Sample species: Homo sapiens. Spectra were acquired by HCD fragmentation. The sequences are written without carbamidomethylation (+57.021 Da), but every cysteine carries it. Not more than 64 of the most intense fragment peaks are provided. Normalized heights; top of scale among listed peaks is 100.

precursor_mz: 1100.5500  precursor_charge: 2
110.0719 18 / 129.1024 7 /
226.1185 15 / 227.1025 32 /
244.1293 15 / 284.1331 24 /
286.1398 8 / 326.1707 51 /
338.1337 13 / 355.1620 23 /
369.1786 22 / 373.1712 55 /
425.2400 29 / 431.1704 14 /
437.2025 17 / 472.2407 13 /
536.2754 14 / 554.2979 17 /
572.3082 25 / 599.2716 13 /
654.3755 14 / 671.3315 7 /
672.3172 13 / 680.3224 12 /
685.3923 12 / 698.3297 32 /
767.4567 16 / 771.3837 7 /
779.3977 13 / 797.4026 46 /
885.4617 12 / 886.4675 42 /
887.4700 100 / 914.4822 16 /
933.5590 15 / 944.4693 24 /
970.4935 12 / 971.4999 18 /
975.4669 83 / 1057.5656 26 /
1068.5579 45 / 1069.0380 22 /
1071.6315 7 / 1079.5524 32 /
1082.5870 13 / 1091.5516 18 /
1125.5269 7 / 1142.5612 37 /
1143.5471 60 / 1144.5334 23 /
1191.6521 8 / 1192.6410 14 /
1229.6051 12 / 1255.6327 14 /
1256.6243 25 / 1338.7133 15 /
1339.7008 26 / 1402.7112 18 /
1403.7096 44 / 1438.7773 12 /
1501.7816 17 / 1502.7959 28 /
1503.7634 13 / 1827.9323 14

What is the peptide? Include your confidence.
  DKEPEVVFIGDSLVQLM(+15.99)HQ (confident)

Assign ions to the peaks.
y10	1143.55
b3	373.17
internal PEV	326.17
b7	797.40
precursor-CH4SO²⁺	1068.56
y12	1403.71
y10-CH4SO	1079.55
b6	698.33
b2-NH3	227.10
internal PEVV	425.24
y13	1502.80
y12-CH4SO	1339.70
b9	1057.57
internal PEVVF	572.31
y11	1256.62
y2	284.13
b8	944.47
b3-H2O	355.16
y8	971.50
precursor-H2O²⁺	1091.55
imm(H)	110.07
y16²⁺	914.48
b2-H2O	226.12
b2	244.13
y16	1827.93
y3	431.17
y5	672.32
b7-H2O	779.40
b5	599.27
b16²⁺	885.46
y13-CH4SO	1438.78
internal PEVVFI	685.39
b11	1229.61
b6-H2O	680.32
y17-NH3²⁺	970.49
internal IGD	286.14
y10-H2O	1125.53
y6	771.38